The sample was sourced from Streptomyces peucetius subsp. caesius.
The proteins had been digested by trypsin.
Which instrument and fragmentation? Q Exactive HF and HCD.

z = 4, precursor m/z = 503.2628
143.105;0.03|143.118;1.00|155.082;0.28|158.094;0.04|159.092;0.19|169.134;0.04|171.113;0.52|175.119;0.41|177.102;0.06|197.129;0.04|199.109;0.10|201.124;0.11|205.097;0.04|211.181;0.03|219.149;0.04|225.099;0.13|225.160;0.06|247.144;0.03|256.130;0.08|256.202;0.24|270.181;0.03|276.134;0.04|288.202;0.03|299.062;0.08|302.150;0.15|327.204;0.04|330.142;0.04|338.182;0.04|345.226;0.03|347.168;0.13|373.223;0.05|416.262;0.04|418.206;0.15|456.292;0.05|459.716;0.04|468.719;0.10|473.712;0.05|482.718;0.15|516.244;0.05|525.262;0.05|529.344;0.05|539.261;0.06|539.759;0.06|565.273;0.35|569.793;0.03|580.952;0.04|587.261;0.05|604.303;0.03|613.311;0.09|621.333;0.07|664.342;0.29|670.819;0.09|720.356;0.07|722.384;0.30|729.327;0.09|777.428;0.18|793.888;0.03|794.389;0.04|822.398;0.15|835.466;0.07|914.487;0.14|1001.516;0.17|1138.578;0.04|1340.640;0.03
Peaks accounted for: y1 at 175.119 | y3 at 347.168 | y4 at 418.206 | y5 at 565.273 | y6 at 664.342 | y7 at 777.428 | y8 at 914.487 | y9 at 1001.516 | y10 at 1138.578 | y10²⁺ at 569.793 | y11²⁺ at 613.311 | y12 at 1340.640 | y12²⁺ at 670.819 | y13²⁺ at 720.356 | y14²⁺ at 793.888 | y15²⁺ at 822.398 | y16³⁺ at 580.952 | b2 at 171.113 | b3 at 270.181 | y1-NH3 at 158.094 | y3-NH3 at 330.142 | y11-H2O²⁺ at 604.303 | a2 at 143.118 | internal PG at 155.082 | internal VP-CO at 169.134 | internal GF-CO at 177.102 | internal VP at 197.129 | internal GF at 205.097 | internal FV-CO at 219.149 | internal SH at 225.099 | internal FV at 247.144 | internal FAG at 276.134 | internal PGF at 302.150 | internal SHL at 338.182 | internal PGFVD at 516.244 | y14²⁺ M+1 at 794.389
Sequences that fit:
1) AVVPGFVDSHSHLVFAGDR	high
Theoretical neutral mass: 2009.0119 Da
Matched intensity: 68%
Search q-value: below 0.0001
Residues whose order the peaks leave open: A1-V2, G17-D18